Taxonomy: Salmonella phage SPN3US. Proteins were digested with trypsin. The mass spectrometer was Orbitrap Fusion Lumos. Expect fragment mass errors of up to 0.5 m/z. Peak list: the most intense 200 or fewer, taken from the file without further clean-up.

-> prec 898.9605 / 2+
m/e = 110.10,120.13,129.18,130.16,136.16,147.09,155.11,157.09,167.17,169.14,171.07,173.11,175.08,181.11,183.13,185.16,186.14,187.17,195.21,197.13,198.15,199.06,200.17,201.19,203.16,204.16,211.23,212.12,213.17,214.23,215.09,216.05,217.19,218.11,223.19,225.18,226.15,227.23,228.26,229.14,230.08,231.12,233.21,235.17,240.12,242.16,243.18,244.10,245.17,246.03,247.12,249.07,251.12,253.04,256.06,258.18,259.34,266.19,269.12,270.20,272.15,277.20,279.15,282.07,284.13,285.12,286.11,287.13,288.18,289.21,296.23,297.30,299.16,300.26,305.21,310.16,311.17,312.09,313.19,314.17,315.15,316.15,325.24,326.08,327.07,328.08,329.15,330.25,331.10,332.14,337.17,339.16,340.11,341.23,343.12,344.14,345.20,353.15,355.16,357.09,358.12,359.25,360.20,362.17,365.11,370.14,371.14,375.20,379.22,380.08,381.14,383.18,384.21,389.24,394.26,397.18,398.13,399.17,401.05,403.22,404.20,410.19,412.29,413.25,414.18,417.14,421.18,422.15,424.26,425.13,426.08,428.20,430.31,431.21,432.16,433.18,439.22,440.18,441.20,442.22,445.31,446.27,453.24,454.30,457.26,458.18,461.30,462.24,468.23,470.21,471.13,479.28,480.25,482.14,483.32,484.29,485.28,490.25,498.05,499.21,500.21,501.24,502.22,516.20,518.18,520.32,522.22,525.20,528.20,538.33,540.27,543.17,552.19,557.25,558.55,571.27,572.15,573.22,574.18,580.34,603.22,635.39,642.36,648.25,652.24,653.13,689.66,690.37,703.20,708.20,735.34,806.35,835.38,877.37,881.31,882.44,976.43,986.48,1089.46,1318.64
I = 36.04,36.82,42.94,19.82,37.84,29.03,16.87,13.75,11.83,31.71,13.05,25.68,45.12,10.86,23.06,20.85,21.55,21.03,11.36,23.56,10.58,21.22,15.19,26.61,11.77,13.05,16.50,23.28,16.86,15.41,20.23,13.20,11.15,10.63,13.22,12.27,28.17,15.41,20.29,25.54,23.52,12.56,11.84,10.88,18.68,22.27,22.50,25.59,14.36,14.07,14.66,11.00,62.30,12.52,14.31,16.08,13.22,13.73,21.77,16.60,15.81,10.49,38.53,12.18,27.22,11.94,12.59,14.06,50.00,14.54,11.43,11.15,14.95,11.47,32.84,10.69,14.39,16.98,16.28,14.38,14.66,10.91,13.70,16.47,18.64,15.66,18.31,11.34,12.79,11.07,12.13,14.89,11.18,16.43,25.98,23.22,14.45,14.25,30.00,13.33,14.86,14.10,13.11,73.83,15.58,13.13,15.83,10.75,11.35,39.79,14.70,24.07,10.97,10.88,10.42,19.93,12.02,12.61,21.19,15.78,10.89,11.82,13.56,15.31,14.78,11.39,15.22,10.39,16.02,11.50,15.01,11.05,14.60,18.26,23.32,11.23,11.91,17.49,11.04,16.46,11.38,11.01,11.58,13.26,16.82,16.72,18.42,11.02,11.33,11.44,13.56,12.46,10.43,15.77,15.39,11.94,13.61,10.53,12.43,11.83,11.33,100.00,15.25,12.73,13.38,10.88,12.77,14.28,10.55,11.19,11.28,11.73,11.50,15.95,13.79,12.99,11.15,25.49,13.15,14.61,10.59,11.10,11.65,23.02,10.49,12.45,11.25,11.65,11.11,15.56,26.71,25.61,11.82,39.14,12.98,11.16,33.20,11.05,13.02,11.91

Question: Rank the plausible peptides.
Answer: DYTVNDLVAASFPVSAK
How sure: 0.99

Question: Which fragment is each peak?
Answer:
- 501.24: y5
- 362.17: b3-18
- 251.12: a2
- 380.08: b3
- 877.37: y9
- 279.15: b2
- 136.16: imm(Y)
- 120.13: imm(F)
- 976.43: y10
- 305.21: y3
- 147.09: y1
- 735.34: y7
- 806.35: y8
- 648.25: y6
- 708.20: b6
- 502.22: y5 iso1
- 381.14: b3 iso1
- 1318.64: y13
- 404.20: y4
- 218.11: y2

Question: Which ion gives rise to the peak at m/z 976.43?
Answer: That's y10 at m/z 976.43, in other words the last 10 residues (VAASFPVSAK), charge 1+.

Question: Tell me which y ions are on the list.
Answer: y1, y2, y3, y4, y5, y6, y7, y8, y9, y10 and y13.